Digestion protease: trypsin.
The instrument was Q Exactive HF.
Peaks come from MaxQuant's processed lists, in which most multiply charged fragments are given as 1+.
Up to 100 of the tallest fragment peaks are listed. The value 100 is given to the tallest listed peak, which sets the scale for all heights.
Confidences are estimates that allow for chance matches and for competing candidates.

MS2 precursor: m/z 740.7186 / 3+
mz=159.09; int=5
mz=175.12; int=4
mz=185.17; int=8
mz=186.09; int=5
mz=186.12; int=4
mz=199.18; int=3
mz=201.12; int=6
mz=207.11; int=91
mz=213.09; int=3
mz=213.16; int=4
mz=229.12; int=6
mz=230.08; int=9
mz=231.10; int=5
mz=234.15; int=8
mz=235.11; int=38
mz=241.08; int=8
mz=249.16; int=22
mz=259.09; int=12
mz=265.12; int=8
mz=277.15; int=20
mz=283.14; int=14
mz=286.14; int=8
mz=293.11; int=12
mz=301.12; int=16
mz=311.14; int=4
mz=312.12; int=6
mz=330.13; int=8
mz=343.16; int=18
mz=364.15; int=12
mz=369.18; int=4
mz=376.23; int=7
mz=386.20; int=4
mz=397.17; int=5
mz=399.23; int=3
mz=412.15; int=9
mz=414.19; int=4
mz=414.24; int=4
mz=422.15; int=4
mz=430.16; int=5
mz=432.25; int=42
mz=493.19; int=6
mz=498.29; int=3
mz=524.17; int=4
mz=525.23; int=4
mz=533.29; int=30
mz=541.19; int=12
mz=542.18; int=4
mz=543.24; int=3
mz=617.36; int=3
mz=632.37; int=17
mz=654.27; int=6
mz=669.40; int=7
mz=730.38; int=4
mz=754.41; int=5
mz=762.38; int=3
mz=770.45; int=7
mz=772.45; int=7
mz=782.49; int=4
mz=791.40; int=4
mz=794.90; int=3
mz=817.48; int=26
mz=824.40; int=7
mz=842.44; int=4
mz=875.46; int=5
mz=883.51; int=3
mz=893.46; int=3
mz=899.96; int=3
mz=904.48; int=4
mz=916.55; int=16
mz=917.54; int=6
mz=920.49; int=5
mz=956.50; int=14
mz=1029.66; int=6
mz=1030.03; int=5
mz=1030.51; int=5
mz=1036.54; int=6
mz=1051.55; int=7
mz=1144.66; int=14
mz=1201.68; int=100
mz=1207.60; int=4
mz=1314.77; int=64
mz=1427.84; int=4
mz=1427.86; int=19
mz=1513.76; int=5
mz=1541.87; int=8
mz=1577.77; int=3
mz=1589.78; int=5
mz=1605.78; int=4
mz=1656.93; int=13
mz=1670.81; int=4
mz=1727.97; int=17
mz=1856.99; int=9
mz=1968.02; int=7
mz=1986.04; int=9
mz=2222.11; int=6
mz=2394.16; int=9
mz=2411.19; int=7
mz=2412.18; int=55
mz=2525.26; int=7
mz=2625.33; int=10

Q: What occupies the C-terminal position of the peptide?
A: Lysine (K)

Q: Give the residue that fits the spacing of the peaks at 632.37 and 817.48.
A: Difference 185.11, in line with lysine (K) with carbamidomethylation (residue mass 185.12).

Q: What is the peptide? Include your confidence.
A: {"AYEEANDLLGDIVK(+57.02)VTPTSK": 0.90}

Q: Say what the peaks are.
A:
mz,ion
1201.68,y11
207.11,a2
1314.77,y12
432.25,y4
235.11,b2
533.29,y5
817.48,y7
1427.86,y13
343.16,internal NDL
632.37,y6
1727.97,y16
916.55,y8
301.12,internal AND
1144.66,y10
1656.93,y15
293.11,internal YE
259.09,internal EE
364.15,b3
1856.99,y17
1986.04,y18
230.08,internal ND
241.08,internal EE-18
265.12,internal YE-28
185.17,internal IV-28
330.13,internal EEA
234.15,y2
286.14,internal LGD
1968.02,y18-18
312.12,internal EEA-18
201.12,internal VT
493.19,b4
229.12,internal DL
430.16,internal EAND
186.09,internal AN
231.10,internal EE-28
920.49,y17-17^2
213.16,internal IV
414.24,y4-18
399.23,internal DLLG
794.90,b14^2

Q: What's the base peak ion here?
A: The ion observed at m/z 1201.68 is y11. It represents the last 11 residues (GDIVKVTPTSK), charge 1+.

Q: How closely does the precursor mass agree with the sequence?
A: The computed m/z is 740.7180; the error is therefore +0.8 ppm.

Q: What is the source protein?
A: Pyruvate carboxylase (SMACR_05967, A0A8S8ZUM7), residues 863 to 882.